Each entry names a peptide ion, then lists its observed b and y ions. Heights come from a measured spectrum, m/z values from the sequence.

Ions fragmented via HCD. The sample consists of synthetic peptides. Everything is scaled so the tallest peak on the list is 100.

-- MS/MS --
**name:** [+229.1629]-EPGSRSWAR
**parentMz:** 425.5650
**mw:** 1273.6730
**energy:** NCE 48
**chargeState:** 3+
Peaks
175.119 Th / 100 [y1]
359.213 Th / 93 [b1]
519.267 Th / 25 [y4]
458.741 Th / 22 [y8²⁺]
246.156 Th / 19 [y2]
513.287 Th / 16 [b3]
378.714 Th / 13 [b5²⁺]
432.235 Th / 12 [y3]
456.266 Th / 8 [b2]
422.230 Th / 6 [b6²⁺]
600.319 Th / 6 [b4]
338.188 Th / 2 [y5²⁺]
410.215 Th / 2 [y7²⁺]

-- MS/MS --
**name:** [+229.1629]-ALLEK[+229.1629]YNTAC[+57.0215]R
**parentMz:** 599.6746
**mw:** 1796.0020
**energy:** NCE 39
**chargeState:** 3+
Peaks
175.119 Th / 100 [y1]
301.207 Th / 90 [b1]
414.291 Th / 71 [b2]
507.342 Th / 62 [b5²⁺]
645.895 Th / 43 [b7²⁺]
527.375 Th / 38 [b3]
656.418 Th / 33 [b4]
588.873 Th / 29 [b6²⁺]
696.419 Th / 29 [b8²⁺]
811.952 Th / 29 [b10²⁺]
571.303 Th / 24 [y7²⁺]
406.187 Th / 19 [y3]
507.234 Th / 19 [y4]
621.277 Th / 19 [y5]
692.366 Th / 19 [y9²⁺]
731.937 Th / 19 [b9²⁺]
748.908 Th / 19 [y10²⁺]
784.341 Th / 14 [y6]
335.150 Th / 10 [y2]
635.824 Th / 10 [y8²⁺]

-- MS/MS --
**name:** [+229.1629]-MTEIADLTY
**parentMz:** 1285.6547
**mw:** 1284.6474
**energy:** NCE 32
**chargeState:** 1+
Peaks
890.449 Th / 100 [b6]
591.301 Th / 53 [b3]
704.385 Th / 35 [b4]
1003.533 Th / 26 [b7]
775.422 Th / 21 [b5]
1104.581 Th / 13 [b8]
361.211 Th / 11 [b1]
462.258 Th / 9 [b2]

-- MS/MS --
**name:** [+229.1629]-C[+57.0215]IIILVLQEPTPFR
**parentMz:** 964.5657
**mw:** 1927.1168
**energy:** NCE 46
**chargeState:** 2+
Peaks
390.201 Th / 100 [b1]
616.369 Th / 68 [b3]
503.285 Th / 49 [b2]
729.453 Th / 49 [b4]
842.537 Th / 34 [b5]
617.341 Th / 30 [y5]
175.119 Th / 22 [y1]
419.240 Th / 16 [y3]
941.606 Th / 8 [b6]
1199.678 Th / 6 [y10]
1312.762 Th / 5 [y11]
1538.930 Th / 5 [y13]
520.288 Th / 4 [y4]
1086.594 Th / 4 [y9]

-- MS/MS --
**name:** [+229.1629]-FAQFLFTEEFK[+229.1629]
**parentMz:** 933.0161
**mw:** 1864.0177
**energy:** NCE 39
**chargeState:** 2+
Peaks
576.334 Th / 100 [b3]
377.239 Th / 83 [b1]
376.276 Th / 75 [y1]
723.403 Th / 75 [b4]
448.276 Th / 67 [b2]
523.344 Th / 62 [y2]
836.487 Th / 50 [b5]
652.387 Th / 35 [y3]
882.477 Th / 35 [y5]
1029.545 Th / 35 [y6]
983.555 Th / 22 [b6]
781.429 Th / 21 [y4]
1142.630 Th / 19 [y7]
1289.698 Th / 10 [y8]
1342.688 Th / 9 [b9]
1084.603 Th / 8 [b7]
1213.646 Th / 8 [b8]
1488.794 Th / 8 [y10]
1489.756 Th / 5 [b10]
1417.756 Th / 4 [y9]

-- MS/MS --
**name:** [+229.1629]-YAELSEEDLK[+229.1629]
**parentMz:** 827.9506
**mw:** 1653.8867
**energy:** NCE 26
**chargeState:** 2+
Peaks
489.360 Th / 100 [y2]
1166.542 Th / 68 [b8]
593.313 Th / 42 [b3]
393.234 Th / 34 [b1]
376.276 Th / 30 [y1]
949.504 Th / 30 [y6]
706.397 Th / 25 [b4]
1062.588 Th / 24 [y7]
1262.668 Th / 24 [y9]
464.271 Th / 20 [b2]
604.387 Th / 16 [y3]
733.429 Th / 16 [y4]
922.472 Th / 13 [b6]
1191.631 Th / 13 [y8]
793.429 Th / 12 [b5]
862.472 Th / 11 [y5]
1279.625 Th / 11 [b9]
1051.515 Th / 10 [b7]

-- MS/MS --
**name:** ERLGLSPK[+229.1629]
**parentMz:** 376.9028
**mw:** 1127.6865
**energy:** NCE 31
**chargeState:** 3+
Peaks
376.276 Th / 100 [y1]
473.328 Th / 22 [y2]
237.168 Th / 21 [y2²⁺]
569.341 Th / 9 [b5]
456.257 Th / 8 [b4]
656.373 Th / 4 [b6]
286.151 Th / 2 [b2]
560.361 Th / 1 [y3]

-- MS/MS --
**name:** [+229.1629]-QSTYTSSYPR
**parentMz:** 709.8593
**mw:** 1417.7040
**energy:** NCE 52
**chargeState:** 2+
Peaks
175.119 Th / 100 [y1]
358.229 Th / 92 [b1]
546.308 Th / 72 [b3]
272.172 Th / 66 [y2]
445.261 Th / 57 [b2]
709.372 Th / 21 [b4]
810.419 Th / 8 [b5]
435.235 Th / 7 [y3]
609.299 Th / 7 [y5]
522.267 Th / 5 [y4]
897.452 Th / 3 [b6]

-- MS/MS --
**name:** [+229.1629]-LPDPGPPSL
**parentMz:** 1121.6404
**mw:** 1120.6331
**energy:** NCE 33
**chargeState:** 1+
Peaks
555.334 Th / 100 [b3]
567.314 Th / 48 [y6]
413.239 Th / 38 [y4]
343.254 Th / 31 [b1]
779.393 Th / 21 [y8]
709.408 Th / 12 [b5]
470.261 Th / 5 [y5]
682.341 Th / 4 [y7]
316.187 Th / 3 [y3]
990.546 Th / 3 [b8]
440.307 Th / 2 [b2]
652.387 Th / 2 [b4]
806.461 Th / 2 [b6]

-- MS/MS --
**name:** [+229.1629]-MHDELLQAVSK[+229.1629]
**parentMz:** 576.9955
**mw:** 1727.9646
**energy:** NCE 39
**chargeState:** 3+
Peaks
371.673 Th / 100 [b4²⁺]
463.308 Th / 63 [y2]
428.215 Th / 59 [b5²⁺]
562.376 Th / 33 [y3]
633.413 Th / 32 [y4]
307.152 Th / 30 [b3²⁺]
742.339 Th / 29 [b4]
855.423 Th / 20 [b5]
376.276 Th / 18 [y1]
613.297 Th / 14 [b3]
761.472 Th / 12 [y5]
968.507 Th / 9 [b6]
498.270 Th / 8 [b2]
484.757 Th / 7 [b6²⁺]
249.638 Th / 6 [b2²⁺]
361.211 Th / 6 [b1]
548.787 Th / 6 [b7²⁺]
584.305 Th / 3 [b8²⁺]
874.556 Th / 2 [y6]

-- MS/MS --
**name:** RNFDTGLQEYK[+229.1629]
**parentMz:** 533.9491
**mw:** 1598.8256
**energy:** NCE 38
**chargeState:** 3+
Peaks
691.316 Th / 100 [b6]
376.276 Th / 98 [y1]
539.339 Th / 88 [y2]
668.382 Th / 50 [y3]
533.247 Th / 29 [b4]
804.400 Th / 28 [b7]
796.440 Th / 11 [y4]
270.173 Th / 8 [y2²⁺]
932.458 Th / 7 [b8]
418.220 Th / 6 [b3]
634.294 Th / 6 [b5]
1061.501 Th / 4 [b9]
271.151 Th / 3 [b2]
317.651 Th / 1 [b5²⁺]

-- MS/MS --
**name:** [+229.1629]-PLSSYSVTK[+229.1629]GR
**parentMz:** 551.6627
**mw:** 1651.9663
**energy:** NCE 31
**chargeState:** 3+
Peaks
739.935 Th / 100 [b10²⁺]
607.341 Th / 59 [y9²⁺]
711.424 Th / 56 [b9²⁺]
175.119 Th / 52 [y1]
864.466 Th / 49 [b6]
614.371 Th / 44 [b4]
777.434 Th / 36 [b5]
520.309 Th / 31 [y7²⁺]
663.883 Th / 30 [y10²⁺]
345.727 Th / 26 [y4²⁺]
440.307 Th / 21 [b2]
563.825 Th / 21 [y8²⁺]
395.261 Th / 20 [y5²⁺]
438.777 Th / 18 [y6²⁺]
1213.674 Th / 18 [y9]
876.546 Th / 15 [y6]
963.535 Th / 15 [b7]
1126.642 Th / 15 [y8]
527.339 Th / 13 [b3]
690.446 Th / 13 [y4]
232.140 Th / 11 [y2]